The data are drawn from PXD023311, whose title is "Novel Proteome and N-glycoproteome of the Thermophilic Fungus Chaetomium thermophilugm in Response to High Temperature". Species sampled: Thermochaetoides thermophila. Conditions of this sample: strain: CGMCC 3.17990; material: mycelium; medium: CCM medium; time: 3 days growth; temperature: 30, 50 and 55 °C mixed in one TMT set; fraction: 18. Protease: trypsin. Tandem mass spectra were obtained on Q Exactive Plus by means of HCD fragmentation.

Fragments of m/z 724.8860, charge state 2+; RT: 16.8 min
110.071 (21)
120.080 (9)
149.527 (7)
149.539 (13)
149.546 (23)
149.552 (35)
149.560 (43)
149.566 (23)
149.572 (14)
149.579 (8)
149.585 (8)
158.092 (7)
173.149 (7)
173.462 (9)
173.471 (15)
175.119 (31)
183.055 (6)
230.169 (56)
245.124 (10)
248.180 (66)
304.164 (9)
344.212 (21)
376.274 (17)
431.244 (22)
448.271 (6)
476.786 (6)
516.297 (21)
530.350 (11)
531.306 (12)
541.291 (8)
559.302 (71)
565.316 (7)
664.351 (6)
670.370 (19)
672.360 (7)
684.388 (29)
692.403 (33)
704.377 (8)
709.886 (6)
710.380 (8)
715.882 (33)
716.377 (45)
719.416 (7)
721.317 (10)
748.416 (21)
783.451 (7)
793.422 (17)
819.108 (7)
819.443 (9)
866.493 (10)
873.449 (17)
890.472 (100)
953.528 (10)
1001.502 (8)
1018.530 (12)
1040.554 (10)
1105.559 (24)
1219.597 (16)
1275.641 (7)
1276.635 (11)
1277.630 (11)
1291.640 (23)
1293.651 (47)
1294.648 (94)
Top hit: [+229.1629]-NSQPPLSSFSR
Estimated confidence: 99%
Formula: C60[13C]4H102N17[15N]O20 | Calculated mass: 1447.7622 Da | Explained intensity: 41% | Backbone bonds with an ion: 8 of 10 | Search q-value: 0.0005 | Protein: alpha-glucosidase (CTHT_0031850, G0S4V9) | Residues: 641-651 | Protein's organism: Chaetomium thermophilum | Observed mass: 1447.757 Da | Order not shown by the fragments: P5-L6, F9-S10
Peak labels: 175.119 = y1 +R; 793.422 = y7; 890.472 = y8 +P; 1018.530 = y9 +Q; 1105.559 = y10 +S; 344.212 = b1 +[+229.1629]-N; 431.244 = b2 +S; 559.302 = b3 +Q; 866.493 = b6 +PPL; 953.528 = b7 +S; 1040.554 = b8 +S; 158.092 = y1-NH3; 245.124 = y2-NH3; 873.449 = y8-NH3; 1001.502 = y9-NH3; 541.291 = b3-H2O; 531.306 = a3; 715.882 = parent-H2O(2+); 716.377 = parent-NH3(2+); 120.080 = immonium F; 230.169 = whole tag